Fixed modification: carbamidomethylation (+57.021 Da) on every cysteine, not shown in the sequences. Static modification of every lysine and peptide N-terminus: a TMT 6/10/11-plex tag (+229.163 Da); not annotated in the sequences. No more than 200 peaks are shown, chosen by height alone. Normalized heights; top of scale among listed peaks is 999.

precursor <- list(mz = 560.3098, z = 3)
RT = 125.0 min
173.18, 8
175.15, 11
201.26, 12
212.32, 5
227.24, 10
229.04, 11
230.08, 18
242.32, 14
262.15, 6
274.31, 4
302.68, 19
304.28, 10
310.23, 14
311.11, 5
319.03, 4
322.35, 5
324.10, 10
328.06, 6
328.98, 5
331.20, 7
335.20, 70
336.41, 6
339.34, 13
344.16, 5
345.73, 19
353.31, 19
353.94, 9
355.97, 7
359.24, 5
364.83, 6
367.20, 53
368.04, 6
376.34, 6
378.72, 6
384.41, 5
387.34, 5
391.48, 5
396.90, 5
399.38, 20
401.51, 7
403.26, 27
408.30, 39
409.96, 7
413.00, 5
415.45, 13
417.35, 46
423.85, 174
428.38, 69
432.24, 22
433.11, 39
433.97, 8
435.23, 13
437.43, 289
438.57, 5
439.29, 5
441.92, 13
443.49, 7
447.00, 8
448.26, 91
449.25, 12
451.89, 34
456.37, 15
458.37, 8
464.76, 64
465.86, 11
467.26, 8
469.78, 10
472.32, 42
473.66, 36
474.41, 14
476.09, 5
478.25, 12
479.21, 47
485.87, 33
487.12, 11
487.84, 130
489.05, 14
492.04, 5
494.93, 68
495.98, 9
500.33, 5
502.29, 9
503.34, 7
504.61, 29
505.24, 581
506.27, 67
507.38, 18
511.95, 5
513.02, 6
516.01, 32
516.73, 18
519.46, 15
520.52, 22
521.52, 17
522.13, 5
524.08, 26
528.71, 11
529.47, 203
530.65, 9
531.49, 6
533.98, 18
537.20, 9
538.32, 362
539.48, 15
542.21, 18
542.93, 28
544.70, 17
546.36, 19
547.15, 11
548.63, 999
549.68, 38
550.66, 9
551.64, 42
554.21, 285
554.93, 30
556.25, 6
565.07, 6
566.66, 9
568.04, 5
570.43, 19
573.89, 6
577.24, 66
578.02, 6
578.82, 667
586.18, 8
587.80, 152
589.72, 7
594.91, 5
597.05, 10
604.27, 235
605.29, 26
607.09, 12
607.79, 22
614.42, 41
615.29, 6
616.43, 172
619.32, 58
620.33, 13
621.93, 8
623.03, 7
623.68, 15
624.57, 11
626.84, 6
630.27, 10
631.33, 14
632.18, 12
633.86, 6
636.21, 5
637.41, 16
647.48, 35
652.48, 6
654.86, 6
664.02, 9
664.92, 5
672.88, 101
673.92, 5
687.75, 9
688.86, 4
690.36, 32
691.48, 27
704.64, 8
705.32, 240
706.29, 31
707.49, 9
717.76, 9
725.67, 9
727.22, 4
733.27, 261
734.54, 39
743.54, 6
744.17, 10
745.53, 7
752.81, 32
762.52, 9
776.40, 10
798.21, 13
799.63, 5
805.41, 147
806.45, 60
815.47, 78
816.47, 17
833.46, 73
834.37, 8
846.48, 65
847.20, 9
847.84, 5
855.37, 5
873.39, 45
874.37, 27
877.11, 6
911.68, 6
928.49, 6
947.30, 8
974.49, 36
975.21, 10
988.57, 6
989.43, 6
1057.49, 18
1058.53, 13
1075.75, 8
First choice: EIFNLQTVGLCR - 0.99
Chemical formula: C71[13C]4H124N19[15N]O21S; Explained intensity: 52%; Bonds covered: 9 of 11
Matched peaks: 335.20 = y2; 448.26 = y3; 505.24 = y4; 604.27 = y5; 705.32 = y6; 833.46 = y7; 417.35 = y7^2+; 473.66 = y8^2+; 472.32 = b2; 619.32 = b3; 733.27 = b4; 846.48 = b5; 423.85 = b5^2+; 974.49 = b6; 487.84 = b6^2+; 538.32 = b7^2+; 587.80 = b8^2+; 616.43 = b9^2+; 672.88 = b10^2+; 529.47 = b7-H2O^2+; 578.82 = b8-H2O^2+; 554.21 = p-H2O^3+; 449.25 = y3 isotope; 506.27 = y4 isotope; 605.29 = y5 isotope; 620.33 = b3 isotope; 706.29 = y6 isotope; 834.37 = y7 isotope

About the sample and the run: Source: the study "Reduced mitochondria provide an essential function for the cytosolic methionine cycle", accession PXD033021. Derived from Paratrimastix pyriformis. Recorded for this sample: material: cells; tmt channels: differential centrifugation subcellular fractions (LOPIT). Cleaved with trypsin. Setup: Orbitrap Fusion, CID. Low-resolution MS/MS; allow 0.5 m/z on fragment masses.